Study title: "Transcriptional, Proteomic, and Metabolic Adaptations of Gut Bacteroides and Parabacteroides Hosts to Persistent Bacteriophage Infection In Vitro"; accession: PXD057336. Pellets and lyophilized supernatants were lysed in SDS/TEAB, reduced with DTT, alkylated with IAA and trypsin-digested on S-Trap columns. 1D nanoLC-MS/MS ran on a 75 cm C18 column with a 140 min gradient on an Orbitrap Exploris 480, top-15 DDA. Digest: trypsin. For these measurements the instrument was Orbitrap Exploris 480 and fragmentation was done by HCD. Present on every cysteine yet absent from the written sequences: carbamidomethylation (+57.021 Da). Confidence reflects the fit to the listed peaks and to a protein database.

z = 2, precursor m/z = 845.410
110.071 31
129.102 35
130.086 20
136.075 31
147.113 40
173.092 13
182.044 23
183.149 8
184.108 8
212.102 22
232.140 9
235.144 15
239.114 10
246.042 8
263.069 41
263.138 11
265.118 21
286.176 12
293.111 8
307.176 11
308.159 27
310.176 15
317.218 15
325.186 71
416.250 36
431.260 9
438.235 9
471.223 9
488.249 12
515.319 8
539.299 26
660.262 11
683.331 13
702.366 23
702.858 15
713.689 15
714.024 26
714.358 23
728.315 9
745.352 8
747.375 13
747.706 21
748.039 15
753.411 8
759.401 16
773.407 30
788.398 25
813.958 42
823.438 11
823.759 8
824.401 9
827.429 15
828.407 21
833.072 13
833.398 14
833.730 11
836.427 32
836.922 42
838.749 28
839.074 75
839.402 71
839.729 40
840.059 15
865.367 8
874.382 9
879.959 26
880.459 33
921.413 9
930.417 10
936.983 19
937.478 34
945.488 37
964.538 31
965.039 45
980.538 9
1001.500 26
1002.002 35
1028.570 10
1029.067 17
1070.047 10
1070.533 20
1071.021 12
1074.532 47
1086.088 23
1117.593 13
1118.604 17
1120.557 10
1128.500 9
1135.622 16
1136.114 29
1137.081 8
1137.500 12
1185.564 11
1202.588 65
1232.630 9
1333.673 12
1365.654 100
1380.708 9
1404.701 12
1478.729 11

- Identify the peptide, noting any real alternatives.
  NPIYQETAAYGHLGR
Chance of being right: 0.90
Could also be: none found

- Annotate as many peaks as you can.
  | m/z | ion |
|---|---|
| 1365.654 | y12 |
| 325.186 | b3 |
| 1202.588 | y11 |
| 1074.532 | y10 |
| 945.488 | y9 |
| 136.075 | immonium Y |
| 110.071 | immonium H |
| 773.407 | y7 |
| 308.159 | b3-NH3 |
| 539.299 | y5 |
| 788.398 | y14++ |
| 702.366 | y6 |
| 212.102 | b2 |
| 683.331 | y12++ |
| 488.249 | b4 |
| 307.176 | b3-H2O |
| 1185.564 | y11-NH3 |
| 1478.729 | y13 |
| 471.223 | b4-NH3 |
| 232.140 | y2 |
| 184.108 | a2 |
| 745.352 | b6 |